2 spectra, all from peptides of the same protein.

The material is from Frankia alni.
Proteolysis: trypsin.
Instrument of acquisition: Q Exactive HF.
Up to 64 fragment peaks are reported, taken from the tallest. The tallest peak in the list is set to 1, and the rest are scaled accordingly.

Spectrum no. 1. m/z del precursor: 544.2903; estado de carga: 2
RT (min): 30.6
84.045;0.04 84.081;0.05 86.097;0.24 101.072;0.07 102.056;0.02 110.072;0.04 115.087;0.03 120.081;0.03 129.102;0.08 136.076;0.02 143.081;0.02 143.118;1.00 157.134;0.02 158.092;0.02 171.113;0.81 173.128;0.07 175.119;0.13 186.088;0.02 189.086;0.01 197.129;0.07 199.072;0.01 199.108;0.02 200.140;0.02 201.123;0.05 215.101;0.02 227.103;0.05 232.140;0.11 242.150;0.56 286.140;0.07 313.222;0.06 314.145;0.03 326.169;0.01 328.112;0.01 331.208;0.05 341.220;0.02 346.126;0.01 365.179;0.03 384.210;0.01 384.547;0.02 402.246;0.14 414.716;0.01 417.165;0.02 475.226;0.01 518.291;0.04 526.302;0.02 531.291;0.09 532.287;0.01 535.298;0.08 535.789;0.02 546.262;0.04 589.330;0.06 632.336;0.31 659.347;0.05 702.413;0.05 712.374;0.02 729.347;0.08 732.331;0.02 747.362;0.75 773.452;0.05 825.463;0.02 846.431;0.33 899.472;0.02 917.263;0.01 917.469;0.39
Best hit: GIAVDTEAVGR
Probability correct: 0.99
Next best: n/a
Annotated peaks:
175.119,y1
232.140,y2
331.208,y3
402.246,y4
531.291,y5
632.336,y6
747.362,y7
846.431,y8
917.469,y9
171.113,b2
242.150,b3
341.220,b4
158.092,y1-NH3
729.347,y7-H2O
365.179,y7-H2O++
414.716,y8-H2O++
143.118,a2
313.222,a4
215.101,int. VD
286.140,int. AVD
328.112,int. DTE-H2O
346.126,int. DTE
417.165,int. DTEA
84.045,imm E-H2O
86.097,imm L/I
102.056,imm E

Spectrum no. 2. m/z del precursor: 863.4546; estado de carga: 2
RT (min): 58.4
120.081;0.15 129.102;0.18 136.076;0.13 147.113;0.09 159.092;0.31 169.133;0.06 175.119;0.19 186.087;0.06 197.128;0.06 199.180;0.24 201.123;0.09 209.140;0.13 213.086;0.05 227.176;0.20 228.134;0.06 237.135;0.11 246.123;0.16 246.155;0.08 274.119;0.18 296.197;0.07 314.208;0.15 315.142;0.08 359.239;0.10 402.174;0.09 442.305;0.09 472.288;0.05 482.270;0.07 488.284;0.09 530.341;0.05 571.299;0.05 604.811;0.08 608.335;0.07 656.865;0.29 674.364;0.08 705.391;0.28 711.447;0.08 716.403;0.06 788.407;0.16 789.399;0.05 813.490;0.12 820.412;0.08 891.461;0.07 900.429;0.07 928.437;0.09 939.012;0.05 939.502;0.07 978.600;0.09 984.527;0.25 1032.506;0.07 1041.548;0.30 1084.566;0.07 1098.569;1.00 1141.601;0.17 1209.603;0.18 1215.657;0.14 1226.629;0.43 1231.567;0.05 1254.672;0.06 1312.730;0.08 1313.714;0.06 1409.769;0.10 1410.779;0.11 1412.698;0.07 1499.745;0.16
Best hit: LLSWQGGPVNWELAR
Probability correct: 0.99
Next best: n/a
Annotated peaks:
175.119,y1
246.155,y2
359.239,y3
488.284,y4
674.364,y5
788.407,y6
984.527,y8
1041.548,y9
1098.569,y10
1226.629,y11
1412.698,y12
1499.745,y13
227.176,b2
314.208,b3
1209.603,y11-NH3
604.811,y11-H2O++
296.197,b3-H2O
199.180,a2
169.133,int. PV-CO
186.087,int. QG
197.128,int. PV
201.123,int. LS
246.123,int. SW-CO
274.119,int. SW
402.174,int. SWQ
159.092,imm W

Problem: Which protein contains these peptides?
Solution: Hydrolase (FRAAL6032, Q0RD18).

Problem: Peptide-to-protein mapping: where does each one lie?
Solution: LLSWQGGPVNWELAR (42-56), GIAVDTEAVGR (274-284).

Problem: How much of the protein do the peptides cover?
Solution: 26/476 residues (5%).